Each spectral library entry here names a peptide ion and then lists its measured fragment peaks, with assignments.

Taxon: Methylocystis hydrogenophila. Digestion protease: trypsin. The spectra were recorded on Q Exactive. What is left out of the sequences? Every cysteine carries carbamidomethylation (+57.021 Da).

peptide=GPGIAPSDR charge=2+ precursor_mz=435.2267
69.1425 2
70.0626 2
70.0668 19 imm(P)
72.0824 7
74.0617 2
84.0460 3
84.0824 6
86.0922 2
86.0980 33 imm(L/I)
101.0724 1
102.0554 3
104.0532 4
110.0717 9
120.0821 2
127.0867 16 a(2)
129.1023 12
130.0864 5
136.0757 7
143.1190 2 int. GI-CO
147.1127 10
155.0813 11 b(2)
157.1336 5 int. IA-CO
159.0932 2
171.1141 2 int. GI
172.1090 2
175.1189 14 y(1)
185.1298 2 int. IA
212.1029 12 b(3)
215.1387 1
234.1348 8
240.1717 2
251.1218 1
260.1960 3
277.1627 3
279.1814 3
283.1392 4
297.1920 15 a(4)
321.1670 4 y(6)-NH3++
325.1880 3 b(4)
336.1815 2
364.1765 100
368.2293 4
406.7161 3 y(8)++
417.7080 2
426.2180 9 parent-H2O++
474.2305 18 y(4)
482.2225 2
545.2678 25 y(5)
553.3220 1
589.2881 2
590.2986 2
611.2649 9
641.3190 2 y(6)-NH3
658.3466 2 y(6)
715.3718 10 y(7)
724.3461 2
P(correct): 0.99

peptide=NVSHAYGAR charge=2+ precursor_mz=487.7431
69.2075 14
70.0660 19
72.0816 27 imm(V)
84.0814 35
86.0971 17
88.0396 5
110.0718 40 imm(H)
112.0873 3 imm(R-NH3)
113.0710 3
115.0869 12
127.0867 3
129.1025 21
130.0865 3
131.0809 5
136.0758 9 imm(Y)
141.1018 5
143.0815 15
147.1128 9
158.0925 3 y(1)-NH3
159.0768 4
169.0971 14
175.1192 22 y(1)
186.1238 100 a(2)
186.1406 3
209.1037 12 int. HA
214.1190 26 b(2)
225.0987 22 int. SH
237.1222 3
296.1357 5 int. SHA
301.1495 5 b(3)
303.1764 11 y(3)
337.6718 47 y(6)++
372.1831 5 y(7)-H2O++
381.1888 56 y(7)++
410.2134 4 a(4)
426.7076 4
430.7227 12 y(8)++
435.7143 34
438.2097 4 b(4)
466.2389 24 y(4)
470.2214 3
470.7162 4
475.9887 5
479.2319 16 parent-NH3++
537.2785 55 y(5)
581.7740 4
587.3073 3
645.3359 4
674.3373 30 y(6)
735.3574 4
761.3681 88 y(7)
831.3900 4
P(correct): 0.99

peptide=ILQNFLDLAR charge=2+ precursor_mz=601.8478
84.0451 14 imm(Q-NH3)
84.0814 3
86.0971 100 imm(L/I)
101.0714 26 imm(Q)
104.0533 9
110.0717 3
120.0811 25 imm(F)
129.1022 3
131.1181 6
136.0758 11
157.1334 2 int. LA-CO
172.1155 7
175.1190 14 y(1)
185.1291 2 int. LA
191.1180 2
198.0878 2
199.1806 61 a(2)
217.1371 18
219.1135 4
225.0987 3
225.1234 3
226.0820 4
227.1755 20 b(2)
242.1498 10 int. LQ
243.1089 6 int. QN
245.1319 5
246.1563 8 y(2)
261.1592 2 int. FL
299.1382 2
312.1775 4
332.1962 3
345.1552 3
355.2341 6 b(3)
356.1941 4 int. LQN
359.2402 22 y(3)
373.1505 6
375.2043 2 int. NFL
390.1781 2 int. QNF
441.2142 5
458.2409 3
471.2482 3
474.2670 27 y(4)
479.7593 25 y(8)-H2O++
486.2378 2
488.7667 3 y(8)++
538.2737 6
587.3510 29 y(5)
639.3212 3
734.4193 23 y(6)
770.3650 4
831.4337 6 y(7)-NH3
848.4623 56 y(7)
899.3981 3
900.4036 3
958.5132 6 y(8)-H2O
959.4960 21 y(8)-NH3
976.5202 49 y(8)
987.4937 5
1062.4747 4
1063.4641 4
1089.6083 10 y(9)
1090.5984 4
1100.5745 2
1226.5319 3
P(correct): 0.99

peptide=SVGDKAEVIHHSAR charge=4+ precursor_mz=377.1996
110.0717 41 imm(H)
112.0873 5 imm(R-NH3)
114.0916 10
120.0810 19
127.0504 15
127.0871 6
129.1024 43
130.0862 7
136.0757 12
145.0609 8 int. GD-CO
147.1130 9
155.0817 4
159.1129 100 a(2)
173.0558 7 int. GD
175.1192 16 y(1)
187.1077 11 b(2)
201.0861 6 int. AE
226.1189 5 b(3)-H2O
235.6270 17 y(4)++
236.6419 18
250.6273 4
258.1447 7
265.1534 5
272.1717 4
276.1541 8
283.1401 4
290.6403 6
300.1556 5 int. AEV
301.1522 4 int. GDK
304.1587 26 y(5)++
333.1881 19 y(3)
346.6051 4
347.0977 9
360.6987 7 y(6)++
368.1112 4
368.6060 4
372.1858 4 int. GDKA
375.2252 8
383.2182 11 y(10)+++
410.2331 8 y(7)++
414.2217 4
421.5576 6 y(11)+++
433.2046 13
434.5623 9
440.5657 49 y(12)+++
455.1292 4
465.7494 5 y(8)-H2O++
470.2476 31 y(4)
472.2767 11
473.5883 4 y(13)+++
474.7560 10 y(8)++
492.7646 4
494.2687 5
500.2458 8
501.7721 10
510.2733 33 y(9)++
529.2993 10
574.3193 5 y(10)++
580.2732 13
600.2964 6
607.3065 20 y(5)
658.3140 5
713.3820 5
720.3886 6 y(6)
P(correct): 0.99